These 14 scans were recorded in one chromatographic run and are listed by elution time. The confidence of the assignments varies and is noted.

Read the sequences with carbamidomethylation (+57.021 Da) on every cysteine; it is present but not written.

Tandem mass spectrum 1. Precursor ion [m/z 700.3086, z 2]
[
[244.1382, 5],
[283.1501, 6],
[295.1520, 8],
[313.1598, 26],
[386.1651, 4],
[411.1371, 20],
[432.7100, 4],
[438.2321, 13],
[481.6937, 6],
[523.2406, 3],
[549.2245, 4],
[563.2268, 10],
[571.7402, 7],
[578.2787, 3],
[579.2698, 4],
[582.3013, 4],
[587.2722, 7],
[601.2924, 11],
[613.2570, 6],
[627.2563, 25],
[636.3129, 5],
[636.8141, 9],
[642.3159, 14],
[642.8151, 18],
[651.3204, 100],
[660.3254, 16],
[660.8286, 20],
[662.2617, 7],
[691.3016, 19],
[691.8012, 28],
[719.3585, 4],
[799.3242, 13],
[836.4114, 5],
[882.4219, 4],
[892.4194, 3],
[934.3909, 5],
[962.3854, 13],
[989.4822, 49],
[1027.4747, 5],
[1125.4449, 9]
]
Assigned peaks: 651.3204 precursor-H3PO4 2+, 989.4822 y8, 691.8012 precursor-NH3 2+, 313.1598 b3-H3PO4, 627.2563 b10 2+, 411.1371 b3, 691.3016 precursor-H2O 2+, 962.3854 b8, 438.2321 y3, 799.3242 b7, 601.2924 y4, 563.2268 b9 2+, 1125.4449 b9, 662.2617 b6, 613.2570 y10-H2O 2+, 481.6937 b8 2+, 244.1382 b2, 934.3909 a8, 1027.4747 b9-H3PO4, 432.7100 b8-H3PO4 2+, 892.4194 y7
Proposed peptides:
  RSS[Phospho]PPGHYYQK (0.98)

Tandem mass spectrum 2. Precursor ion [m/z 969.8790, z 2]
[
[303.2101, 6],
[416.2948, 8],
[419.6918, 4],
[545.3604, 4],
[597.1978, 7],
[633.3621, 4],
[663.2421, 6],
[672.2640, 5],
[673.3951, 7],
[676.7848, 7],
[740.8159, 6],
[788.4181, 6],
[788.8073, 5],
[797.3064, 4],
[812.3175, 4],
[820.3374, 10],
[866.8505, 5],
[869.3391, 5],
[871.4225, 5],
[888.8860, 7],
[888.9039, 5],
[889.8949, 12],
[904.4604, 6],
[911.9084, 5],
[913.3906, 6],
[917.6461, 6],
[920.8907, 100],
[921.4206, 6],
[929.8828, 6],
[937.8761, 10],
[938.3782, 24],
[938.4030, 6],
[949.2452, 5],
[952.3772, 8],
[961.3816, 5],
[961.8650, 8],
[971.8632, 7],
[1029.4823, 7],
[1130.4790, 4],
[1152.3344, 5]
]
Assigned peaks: 920.8907 precursor-H3PO4 2+, 937.8761 precursor-CH4SO 2+, 416.2948 y3, 597.1978 b5, 1029.4823 y9-H3PO4, 673.3951 y5, 788.4181 y6, 303.2101 y2, 788.8073 y13 2+
Proposed peptides:
  TTCM[Oxidation]SSQGS[Phospho]DDEQIKR (0.80)
  TTCM[Oxidation]SS[Phospho]QGSDDEQIKR (0.05)
The site of the modification is ambiguous.

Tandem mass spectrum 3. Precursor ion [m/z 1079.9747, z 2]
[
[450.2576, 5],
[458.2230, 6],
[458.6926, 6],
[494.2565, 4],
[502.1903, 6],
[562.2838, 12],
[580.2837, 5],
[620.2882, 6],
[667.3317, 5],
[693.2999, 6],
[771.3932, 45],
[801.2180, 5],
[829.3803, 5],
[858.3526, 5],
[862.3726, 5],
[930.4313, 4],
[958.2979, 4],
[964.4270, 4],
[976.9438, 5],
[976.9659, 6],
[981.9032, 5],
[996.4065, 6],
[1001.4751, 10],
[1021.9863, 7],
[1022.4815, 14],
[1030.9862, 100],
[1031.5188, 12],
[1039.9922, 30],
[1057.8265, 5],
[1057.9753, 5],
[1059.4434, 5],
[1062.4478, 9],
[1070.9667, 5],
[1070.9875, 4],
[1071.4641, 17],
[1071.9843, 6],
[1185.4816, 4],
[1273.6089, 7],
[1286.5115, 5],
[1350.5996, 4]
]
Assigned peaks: 1030.9862 precursor-H3PO4 2+, 771.3932 y7, 1071.4641 precursor-NH3 2+, 562.2838 b5-H3PO4, 1273.6089 y12, 693.2999 y13-NH3 2+, 1070.9667 precursor-H2O 2+, 667.3317 y6-NH3
Proposed peptides:
  HAQRS[Phospho]PEASQTDSPVESPR (0.60)

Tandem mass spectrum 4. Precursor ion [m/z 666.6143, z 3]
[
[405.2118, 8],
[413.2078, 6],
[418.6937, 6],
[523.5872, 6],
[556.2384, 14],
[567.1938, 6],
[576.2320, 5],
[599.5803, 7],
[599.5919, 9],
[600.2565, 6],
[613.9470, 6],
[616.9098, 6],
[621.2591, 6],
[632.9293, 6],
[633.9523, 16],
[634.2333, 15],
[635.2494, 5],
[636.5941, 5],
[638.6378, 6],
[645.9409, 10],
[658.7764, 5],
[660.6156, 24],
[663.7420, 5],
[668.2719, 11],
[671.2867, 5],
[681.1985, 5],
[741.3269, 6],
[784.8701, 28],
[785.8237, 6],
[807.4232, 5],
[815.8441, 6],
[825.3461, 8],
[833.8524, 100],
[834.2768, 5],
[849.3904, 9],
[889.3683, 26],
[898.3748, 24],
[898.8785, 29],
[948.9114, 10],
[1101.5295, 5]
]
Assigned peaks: 833.8524 y14 2+, 898.8785 y15 2+ M+1, 784.8701 y14-H3PO4 2+, 889.3683 y15-H2O 2+, 660.6156 precursor-H2O 3+, 898.3748 y15 2+, 633.9523 precursor-H3PO4 3+, 556.2384 y14 3+, 948.9114 y16 2+, 849.3904 y15-H3PO4 2+, 825.3461 y14-NH3 2+, 405.2118 y3, 807.4232 y7
Proposed peptides:
  TTEPEQSHS[Phospho]NTSTLTER (0.30)
  TTEPEQSHSNTS[Phospho]TLTER (0.20)
  TTEPEQS[Phospho]HSNTSTLTER (0.20)
  TTEPEQSHSNTST[Phospho]LTER (0.10)
The site of the modification is ambiguous.

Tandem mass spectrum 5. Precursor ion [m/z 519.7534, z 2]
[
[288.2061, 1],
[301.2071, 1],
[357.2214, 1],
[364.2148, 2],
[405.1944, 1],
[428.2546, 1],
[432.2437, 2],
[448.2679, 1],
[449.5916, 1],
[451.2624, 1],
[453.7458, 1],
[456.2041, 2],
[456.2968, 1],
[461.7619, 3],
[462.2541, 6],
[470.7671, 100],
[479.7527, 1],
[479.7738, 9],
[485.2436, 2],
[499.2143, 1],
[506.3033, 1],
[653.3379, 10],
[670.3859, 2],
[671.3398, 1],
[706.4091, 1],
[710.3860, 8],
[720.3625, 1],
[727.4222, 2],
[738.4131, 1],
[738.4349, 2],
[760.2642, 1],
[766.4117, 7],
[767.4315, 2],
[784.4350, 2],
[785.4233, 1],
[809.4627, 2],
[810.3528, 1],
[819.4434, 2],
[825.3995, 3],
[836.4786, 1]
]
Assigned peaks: 470.7671 precursor-H3PO4 2+, 653.3379 b6-H3PO4, 766.4117 b7-H3PO4, 825.3995 y6, 364.2148 y6-H3PO4 2+, 727.4222 y6-H3PO4, 485.2436 b4, 456.2968 y4-H3PO4, 288.2061 y2, 357.2214 y3-H3PO4
Proposed peptides:
  NVDRVS[Phospho]IR (0.99)

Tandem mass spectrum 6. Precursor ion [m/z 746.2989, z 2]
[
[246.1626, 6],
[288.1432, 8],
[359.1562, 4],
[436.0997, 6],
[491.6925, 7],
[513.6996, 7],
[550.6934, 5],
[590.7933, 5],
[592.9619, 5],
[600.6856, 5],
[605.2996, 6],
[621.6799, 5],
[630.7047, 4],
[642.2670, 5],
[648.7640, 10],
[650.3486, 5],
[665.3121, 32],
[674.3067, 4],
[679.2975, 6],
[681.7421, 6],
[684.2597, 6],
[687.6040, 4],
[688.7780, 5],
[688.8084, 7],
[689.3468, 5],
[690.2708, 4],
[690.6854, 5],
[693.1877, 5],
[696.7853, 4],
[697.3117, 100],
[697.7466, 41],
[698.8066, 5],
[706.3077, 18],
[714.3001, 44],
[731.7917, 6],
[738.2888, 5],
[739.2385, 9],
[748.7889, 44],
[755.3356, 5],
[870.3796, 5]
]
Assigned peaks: 697.3117 precursor-H3PO4 2+, 714.3001 precursor-CH4SO 2+, 288.1432 b2, 550.6934 b9-NH3 2+, 690.2708 b6-H2O
Proposed peptides:
  RMSADM[Oxidation]S[Phospho]EIEAR (0.30)
  RMS[Phospho]ADM[Oxidation]SEIEAR (0.20)
  RM[Oxidation]S[Phospho]ADMSEIEAR (0.10)
The site of the modification is ambiguous.

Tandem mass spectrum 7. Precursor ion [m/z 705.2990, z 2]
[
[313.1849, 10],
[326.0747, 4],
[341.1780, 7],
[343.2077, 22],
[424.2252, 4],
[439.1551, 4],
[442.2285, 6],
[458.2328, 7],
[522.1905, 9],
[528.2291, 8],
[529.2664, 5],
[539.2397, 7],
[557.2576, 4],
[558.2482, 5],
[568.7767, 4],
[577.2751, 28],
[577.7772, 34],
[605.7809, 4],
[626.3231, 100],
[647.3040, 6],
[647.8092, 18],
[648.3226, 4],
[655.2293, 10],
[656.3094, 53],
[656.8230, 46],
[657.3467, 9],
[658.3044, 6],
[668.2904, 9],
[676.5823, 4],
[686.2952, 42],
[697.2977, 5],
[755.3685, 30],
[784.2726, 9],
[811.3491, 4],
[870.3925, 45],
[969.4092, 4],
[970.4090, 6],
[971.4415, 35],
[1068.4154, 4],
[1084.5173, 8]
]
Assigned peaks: 626.3231 y6, 656.3094 precursor-H3PO4 2+, 870.3925 y8, 686.2952 b7-H3PO4, 971.4415 y9, 577.7772 y11-H3PO4 2+ M+1, 755.3685 y7, 577.2751 y11-H3PO4 2+, 343.2077 y3, 655.2293 b6, 784.2726 b7, 522.1905 b5-H2O, 1084.5173 y10, 458.2328 y4, 341.1780 b4-H3PO4, 442.2285 b5-H3PO4, 529.2664 y5, 605.7809 y12-H3PO4 2+, 326.0747 b3, 557.2576 b6-H3PO4, 439.1551 b4, 969.4092 b10-H3PO4
Proposed peptides:
  TGS[Phospho]LTDEPADPAR (0.95)

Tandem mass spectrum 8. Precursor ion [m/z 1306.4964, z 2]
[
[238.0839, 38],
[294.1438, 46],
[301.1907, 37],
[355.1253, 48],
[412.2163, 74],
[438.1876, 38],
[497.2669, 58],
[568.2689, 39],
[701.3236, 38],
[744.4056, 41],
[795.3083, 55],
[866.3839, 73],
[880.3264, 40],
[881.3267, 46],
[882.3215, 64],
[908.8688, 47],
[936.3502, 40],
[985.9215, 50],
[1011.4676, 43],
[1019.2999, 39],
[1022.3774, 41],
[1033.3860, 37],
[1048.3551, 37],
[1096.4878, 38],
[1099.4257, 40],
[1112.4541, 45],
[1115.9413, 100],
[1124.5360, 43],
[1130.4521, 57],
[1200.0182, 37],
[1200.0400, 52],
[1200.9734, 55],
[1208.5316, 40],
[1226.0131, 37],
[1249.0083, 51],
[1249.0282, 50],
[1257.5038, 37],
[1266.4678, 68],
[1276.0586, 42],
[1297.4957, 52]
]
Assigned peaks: -
Proposed peptides: no reliable match

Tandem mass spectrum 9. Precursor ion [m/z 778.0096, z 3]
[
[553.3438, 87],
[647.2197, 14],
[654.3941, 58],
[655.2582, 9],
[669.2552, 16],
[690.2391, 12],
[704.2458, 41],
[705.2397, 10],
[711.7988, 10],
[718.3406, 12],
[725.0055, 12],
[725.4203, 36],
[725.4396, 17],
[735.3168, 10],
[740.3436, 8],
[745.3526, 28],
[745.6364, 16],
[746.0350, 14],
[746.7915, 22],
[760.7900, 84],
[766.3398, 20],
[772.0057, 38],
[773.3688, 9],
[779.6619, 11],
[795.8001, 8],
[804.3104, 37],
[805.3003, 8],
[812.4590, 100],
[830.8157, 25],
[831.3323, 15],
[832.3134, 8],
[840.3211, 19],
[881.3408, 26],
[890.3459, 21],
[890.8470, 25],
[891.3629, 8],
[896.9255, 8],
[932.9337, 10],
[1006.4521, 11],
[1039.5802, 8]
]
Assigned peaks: 812.4590 y8, 553.3438 y5, 760.7900 b13 2+, 654.3941 y6, 704.2458 b12 2+, 772.0057 precursor-H2O 3+, 804.3104 b14 2+, 745.3526 precursor-H3PO4 3+, 881.3408 b16-H2O 2+, 890.8470 b16 2+ M+1, 830.8157 b15-H2O 2+, 890.3459 b16 2+, 725.4396 y7, 669.2552 b6, 647.2197 b11 2+, 711.7988 b13-H3PO4 2+, 655.2582 b12-H3PO4 2+, 795.8001 b14-NH3 2+, 896.9255 y16 2+, 1039.5802 y10
Proposed peptides:
  YGTM[Oxidation]AEGRS[Phospho]EDNLSATPPALR (0.80)
  YGT[Phospho]M[Oxidation]AEGRSEDNLSATPPALR (0.05)
The site of the modification is ambiguous.

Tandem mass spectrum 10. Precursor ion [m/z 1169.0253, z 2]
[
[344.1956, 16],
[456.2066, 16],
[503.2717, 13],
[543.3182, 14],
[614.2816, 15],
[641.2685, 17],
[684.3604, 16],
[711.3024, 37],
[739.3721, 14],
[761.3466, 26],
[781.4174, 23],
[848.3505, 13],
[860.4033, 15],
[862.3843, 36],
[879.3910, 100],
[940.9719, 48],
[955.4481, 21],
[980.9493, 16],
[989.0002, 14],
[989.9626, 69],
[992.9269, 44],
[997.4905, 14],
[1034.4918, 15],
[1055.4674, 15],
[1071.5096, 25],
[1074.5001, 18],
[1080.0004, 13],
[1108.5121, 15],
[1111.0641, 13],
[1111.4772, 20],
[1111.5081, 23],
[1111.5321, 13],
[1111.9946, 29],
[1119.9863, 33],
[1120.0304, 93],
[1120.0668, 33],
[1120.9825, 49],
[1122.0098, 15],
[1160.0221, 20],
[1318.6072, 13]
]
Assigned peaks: 879.3910 y9, 1120.0304 precursor-H3PO4 2+, 989.9626 y19 2+, 940.9719 y19-H3PO4 2+, 711.3024 y7, 862.3843 y16 2+, 761.3466 b8, 781.4174 y9-H3PO4, 1160.0221 precursor-H2O 2+, 456.2066 b5, 684.3604 y8-H3PO4, 980.9493 y19-H2O 2+, 860.4033 b9, 614.2816 b7, 1111.5321 y11-H2O
Proposed peptides:
  ATGEPGTFVCTSHLPAAASAS[Phospho]PK (0.50)
  ATGEPGTFVCTSHLPAAAS[Phospho]ASPK (0.40)
The site of the modification is ambiguous.

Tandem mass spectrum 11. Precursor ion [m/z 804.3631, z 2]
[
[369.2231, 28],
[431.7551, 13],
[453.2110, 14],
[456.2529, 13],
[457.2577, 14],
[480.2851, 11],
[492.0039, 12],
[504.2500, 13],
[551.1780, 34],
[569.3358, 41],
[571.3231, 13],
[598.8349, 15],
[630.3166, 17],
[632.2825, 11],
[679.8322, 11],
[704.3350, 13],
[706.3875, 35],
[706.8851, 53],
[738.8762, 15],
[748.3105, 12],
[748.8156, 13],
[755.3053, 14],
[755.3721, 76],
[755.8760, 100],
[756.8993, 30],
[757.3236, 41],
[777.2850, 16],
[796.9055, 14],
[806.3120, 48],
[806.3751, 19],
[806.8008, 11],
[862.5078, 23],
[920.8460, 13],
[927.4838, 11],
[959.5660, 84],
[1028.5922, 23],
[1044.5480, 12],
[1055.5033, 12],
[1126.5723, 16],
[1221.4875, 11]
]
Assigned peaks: 755.8760 precursor-H3PO4 2+ M+1, 959.5660 y9, 755.3721 precursor-H3PO4 2+, 569.3358 y5, 551.1780 b5-H3PO4, 369.2231 y3, 1028.5922 y10-H3PO4, 862.5078 y8, 1126.5723 y10, 456.2529 y4, 431.7551 y8 2+, 480.2851 y9 2+, 1221.4875 b11-H2O
Proposed peptides:
  S[Phospho]QSVS[Phospho]PPPVLSPPR (0.70)
  SQS[Phospho]VS[Phospho]PPPVLSPPR (0.20)
The site of the modification is ambiguous.

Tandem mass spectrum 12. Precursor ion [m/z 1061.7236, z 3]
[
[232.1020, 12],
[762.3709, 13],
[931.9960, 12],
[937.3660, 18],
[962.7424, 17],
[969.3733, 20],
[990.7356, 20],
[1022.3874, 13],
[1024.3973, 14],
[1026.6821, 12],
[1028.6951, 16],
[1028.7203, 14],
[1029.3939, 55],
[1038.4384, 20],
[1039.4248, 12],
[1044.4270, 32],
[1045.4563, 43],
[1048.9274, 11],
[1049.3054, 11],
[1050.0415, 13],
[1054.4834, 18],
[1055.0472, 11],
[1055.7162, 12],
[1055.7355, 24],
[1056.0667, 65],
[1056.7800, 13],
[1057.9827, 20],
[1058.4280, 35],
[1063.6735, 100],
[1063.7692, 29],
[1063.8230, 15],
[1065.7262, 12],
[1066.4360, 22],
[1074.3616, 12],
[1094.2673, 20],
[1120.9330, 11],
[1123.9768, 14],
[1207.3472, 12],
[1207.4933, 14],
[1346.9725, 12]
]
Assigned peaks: 1056.0667 precursor-NH3 3+, 1045.4563 b18 2+, 1094.2673 y9, 1054.4834 b10, 1207.3472 y10, 1055.7162 precursor-H2O 3+
Proposed peptides:
  GHLTSLQDAMCETM[Oxidation]EQQLSS[Phospho]DPDS[Phospho]DPD (0.35)
  GHLTSLQDAMCETM[Oxidation]EQQLS[Phospho]SDPDS[Phospho]DPD (0.10)
  GHLTSLQDAMCETM[Oxidation]EQQLS[Phospho]S[Phospho]DPDSDPD (0.05)
The site of the modification is ambiguous.

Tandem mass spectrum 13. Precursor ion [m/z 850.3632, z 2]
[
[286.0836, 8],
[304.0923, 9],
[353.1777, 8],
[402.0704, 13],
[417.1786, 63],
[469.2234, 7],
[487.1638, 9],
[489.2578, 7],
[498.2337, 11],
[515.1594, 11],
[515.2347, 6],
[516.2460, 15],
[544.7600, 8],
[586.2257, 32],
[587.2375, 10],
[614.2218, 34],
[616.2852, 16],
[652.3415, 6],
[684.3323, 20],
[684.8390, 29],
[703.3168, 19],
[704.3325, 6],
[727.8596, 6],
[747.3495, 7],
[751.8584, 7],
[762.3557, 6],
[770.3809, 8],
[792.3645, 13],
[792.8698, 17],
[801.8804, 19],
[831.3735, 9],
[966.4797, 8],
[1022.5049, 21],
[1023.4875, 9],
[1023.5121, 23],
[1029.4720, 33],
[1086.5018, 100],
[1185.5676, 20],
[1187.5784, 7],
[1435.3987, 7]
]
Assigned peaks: 1086.5018 y9, 417.1786 b4-H3PO4, 614.2218 b5, 1029.4720 y8, 586.2257 a5, 684.8390 y12-H3PO4 2+ M+1, 1023.5121 y9-CH4SO M+1, 1022.5049 y9-CH4SO, 684.3323 y12-H3PO4 2+, 1185.5676 y10, 703.3168 y5, 616.2852 y4, 516.2460 b5-H3PO4, 402.0704 b3, 515.1594 b4, 304.0923 b3-H3PO4, 831.3735 y6, 469.2234 y3, 727.8596 y13-H3PO4 2+, 515.2347 y8 2+
Proposed peptides:
  M[Oxidation]SS[Phospho]LVGPTQSFFM[Oxidation]R (0.70)
  M[Oxidation]S[Phospho]SLVGPTQSFFM[Oxidation]R (0.30)
The site of the modification is ambiguous.

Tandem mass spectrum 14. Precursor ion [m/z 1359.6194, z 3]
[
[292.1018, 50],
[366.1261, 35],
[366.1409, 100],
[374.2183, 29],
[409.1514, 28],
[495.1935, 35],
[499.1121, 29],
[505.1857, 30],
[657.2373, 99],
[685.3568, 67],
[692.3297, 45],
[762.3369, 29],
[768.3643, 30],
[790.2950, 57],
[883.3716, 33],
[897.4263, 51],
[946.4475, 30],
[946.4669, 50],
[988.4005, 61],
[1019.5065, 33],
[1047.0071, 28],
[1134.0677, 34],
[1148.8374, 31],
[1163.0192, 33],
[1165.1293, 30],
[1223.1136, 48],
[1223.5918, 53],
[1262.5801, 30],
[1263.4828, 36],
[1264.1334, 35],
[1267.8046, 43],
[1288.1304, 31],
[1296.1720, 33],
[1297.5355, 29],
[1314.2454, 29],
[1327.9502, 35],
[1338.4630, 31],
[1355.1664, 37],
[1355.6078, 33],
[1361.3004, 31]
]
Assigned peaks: 685.3568 y6, 988.4005 b9, 790.2950 b7, 897.4263 y8, 946.4669 y19 2+, 692.3297 b7-H3PO4, 1288.1304 y26 2+, 768.3643 y15 2+
Proposed peptides:
  GPES[Phospho]PELPTPSENSMPPGLSTPTASQEGAGPVPDPSQPTR (0.55)
  PGES[Phospho]PELPTPSENSMPPGLSTPTASQEGAGPVPDPSQPTR (0.05)
The peaks leave doubt about the order of one residue pair.

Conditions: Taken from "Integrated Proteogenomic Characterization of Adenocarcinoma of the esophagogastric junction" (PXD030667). This one is from Homo sapiens. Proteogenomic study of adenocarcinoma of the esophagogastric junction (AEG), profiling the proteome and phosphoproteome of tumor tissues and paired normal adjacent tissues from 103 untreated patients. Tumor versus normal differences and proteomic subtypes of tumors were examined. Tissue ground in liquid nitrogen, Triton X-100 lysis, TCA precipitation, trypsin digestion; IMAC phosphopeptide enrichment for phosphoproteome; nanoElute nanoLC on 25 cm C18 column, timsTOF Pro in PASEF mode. Proteins were proteolysed with trypsin.